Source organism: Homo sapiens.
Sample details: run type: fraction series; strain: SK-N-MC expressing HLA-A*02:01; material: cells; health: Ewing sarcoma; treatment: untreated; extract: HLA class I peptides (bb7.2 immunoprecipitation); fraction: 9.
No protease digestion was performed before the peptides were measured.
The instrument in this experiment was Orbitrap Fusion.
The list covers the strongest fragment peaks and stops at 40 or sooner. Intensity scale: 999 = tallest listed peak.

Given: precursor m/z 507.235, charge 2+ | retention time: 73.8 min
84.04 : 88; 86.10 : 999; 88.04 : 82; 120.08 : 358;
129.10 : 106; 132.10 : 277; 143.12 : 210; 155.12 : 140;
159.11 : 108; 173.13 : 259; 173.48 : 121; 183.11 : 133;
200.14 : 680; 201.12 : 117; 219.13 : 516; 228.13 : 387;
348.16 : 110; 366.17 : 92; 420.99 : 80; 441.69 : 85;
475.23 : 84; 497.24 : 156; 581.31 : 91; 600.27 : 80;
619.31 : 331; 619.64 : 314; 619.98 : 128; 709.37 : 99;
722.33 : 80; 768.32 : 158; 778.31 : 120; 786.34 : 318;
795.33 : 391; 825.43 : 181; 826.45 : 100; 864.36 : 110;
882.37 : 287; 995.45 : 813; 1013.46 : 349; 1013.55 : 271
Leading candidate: NLGESFM[Oxidation]SI (99%)
Calculated mass: 1012.4535 Da | Matched intensity: 59% | Cleavages seen: 5 of 8 | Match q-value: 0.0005 | Protein match: Cytoplasmic dynein 1 heavy chain 1 (DYNC1H1, Q14204) | Species: Homo sapiens | Neutral mass: 1012.455 Da
Matched peaks: imm(E-H2O) = 84.04; imm(L/I) = 86.10; imm(F) = 120.08; y1 = 132.10; a2 = 200.14; y2-H2O = 201.12; y2 = 219.13; b2 = 228.13; y3-H2O = 348.16; y3 = 366.17; y5 = 600.27; y7-CH4SO = 722.33; y7-H2O = 768.32; b7-NH3 = 778.31; y7 = 786.34; b7 = 795.33; b8-H2O = 864.36; b8 = 882.37; prec = 1013.46